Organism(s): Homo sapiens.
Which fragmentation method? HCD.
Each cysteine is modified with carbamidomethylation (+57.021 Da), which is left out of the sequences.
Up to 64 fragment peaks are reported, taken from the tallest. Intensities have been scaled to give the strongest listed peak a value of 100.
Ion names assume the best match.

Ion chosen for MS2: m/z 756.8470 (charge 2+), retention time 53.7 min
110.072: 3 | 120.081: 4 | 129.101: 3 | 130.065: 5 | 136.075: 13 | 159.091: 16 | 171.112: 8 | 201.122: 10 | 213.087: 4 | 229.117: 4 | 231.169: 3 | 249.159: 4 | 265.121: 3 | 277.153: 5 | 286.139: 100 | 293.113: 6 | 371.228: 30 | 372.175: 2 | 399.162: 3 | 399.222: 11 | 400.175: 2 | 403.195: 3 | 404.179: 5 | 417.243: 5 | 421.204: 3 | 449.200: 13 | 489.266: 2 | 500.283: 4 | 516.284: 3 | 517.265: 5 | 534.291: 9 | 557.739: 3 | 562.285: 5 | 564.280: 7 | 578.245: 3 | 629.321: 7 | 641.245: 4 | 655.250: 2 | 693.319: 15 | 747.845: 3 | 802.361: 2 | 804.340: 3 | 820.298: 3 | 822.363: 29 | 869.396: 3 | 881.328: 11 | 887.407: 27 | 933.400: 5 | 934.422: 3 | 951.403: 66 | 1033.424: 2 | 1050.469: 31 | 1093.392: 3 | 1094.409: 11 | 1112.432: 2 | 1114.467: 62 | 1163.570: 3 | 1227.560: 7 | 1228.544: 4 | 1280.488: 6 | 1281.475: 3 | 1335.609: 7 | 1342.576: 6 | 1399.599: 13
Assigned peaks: 417.243 (y3 +REL) | 564.280 (y4 +M[Oxidation]) | 693.319 (y5 +E) | 822.363 (y6 +E) | 951.403 (y7 +E) | 1114.467 (y8 +Y) | 557.739 (y8^2) | 1227.560 (y9 +L) | 1342.576 (y10 +D) | 1399.599 (y11 +G) | 171.112 (b2 +LG) | 286.139 (b3 +D) | 399.222 (b4 +L) | 562.285 (b5 +Y) | 500.283 (y4-CH4SO) | 629.321 (y5-CH4SO) | 887.407 (y7-CH4SO) | 933.400 (y7-H2O) | 1050.469 (y8-CH4SO) | 1335.609 (y11-CH4SO) | 802.361 (b7-H2O) | 371.228 (a4) | 534.291 (a5) | 747.845 (precursor-H2O^2) | 201.122 (int(DL-CO)) | 229.117 (int(DL)) | 249.159 (int(LY-CO)) | 277.153 (int(LY)) | 293.113 (int(YE)) | 449.200 (int(GDLY)) | 136.075 (immonium Y)
Top hit: LGDLYEEEM[Oxidation]REL
Confidence: 99%
Also possible: none in contention
Modified residues: oxidation on M9
Formula: C64H101N15O25S
Calculated mass: 1511.6814 Da
Matched intensity: 79%
Protein match: Vimentin (VIM, P08670)
Protein positions: 146-157
Organism: Homo sapiens
Observed mass: 1511.679 Da
Order not shown by the fragments: R10-L12